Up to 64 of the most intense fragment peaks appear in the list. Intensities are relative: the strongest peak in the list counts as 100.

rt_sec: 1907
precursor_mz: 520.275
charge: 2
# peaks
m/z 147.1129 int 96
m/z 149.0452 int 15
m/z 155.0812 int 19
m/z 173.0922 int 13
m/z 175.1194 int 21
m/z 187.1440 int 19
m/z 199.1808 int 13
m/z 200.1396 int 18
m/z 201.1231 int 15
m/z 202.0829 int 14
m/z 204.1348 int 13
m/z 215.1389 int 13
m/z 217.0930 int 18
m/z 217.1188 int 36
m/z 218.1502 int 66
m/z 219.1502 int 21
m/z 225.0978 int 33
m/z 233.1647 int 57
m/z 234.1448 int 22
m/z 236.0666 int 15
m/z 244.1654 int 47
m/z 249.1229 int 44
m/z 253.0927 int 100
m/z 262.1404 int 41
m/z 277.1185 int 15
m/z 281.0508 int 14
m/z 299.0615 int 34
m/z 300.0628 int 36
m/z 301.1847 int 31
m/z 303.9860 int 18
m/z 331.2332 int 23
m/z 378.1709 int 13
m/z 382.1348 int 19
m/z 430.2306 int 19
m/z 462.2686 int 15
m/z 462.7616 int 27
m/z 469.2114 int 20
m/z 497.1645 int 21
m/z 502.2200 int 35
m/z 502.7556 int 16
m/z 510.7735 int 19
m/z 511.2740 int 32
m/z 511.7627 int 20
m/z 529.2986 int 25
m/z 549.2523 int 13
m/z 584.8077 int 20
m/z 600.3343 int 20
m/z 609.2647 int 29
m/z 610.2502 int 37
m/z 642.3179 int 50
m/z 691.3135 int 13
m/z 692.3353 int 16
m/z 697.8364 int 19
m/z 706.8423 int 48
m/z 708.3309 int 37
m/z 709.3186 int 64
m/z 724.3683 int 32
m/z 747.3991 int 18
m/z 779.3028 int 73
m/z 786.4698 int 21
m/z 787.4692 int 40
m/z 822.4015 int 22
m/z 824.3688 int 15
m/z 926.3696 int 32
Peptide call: DHEN[Deamidated]IVIAK
Probability: 0.99
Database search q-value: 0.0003; From protein: Protein disulfide-isomerase (P4HB, P05307); Protein positions: 418-426; Order taken from the database: none
Ion assignments:
ion	m/z
y1	147.1129
y2	218.1502
y3	331.2332
y7	787.4692
y8++	462.7616
b2	253.0927
b3	382.1348
b4	497.1645
b5	610.2502
b6	709.3186
b7	822.4015
y2-H2O	200.1396
y2-NH3	201.1231
b6-H2O	691.3135
a2	225.0978
prec-H2O++	511.2740
prec-NH3++	511.7627

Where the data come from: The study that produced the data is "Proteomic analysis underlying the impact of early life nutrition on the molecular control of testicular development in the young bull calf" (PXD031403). Sample source (organism): Bos taurus. The proteins were cleaved with trypsin. Acquired on Q Exactive with HCD.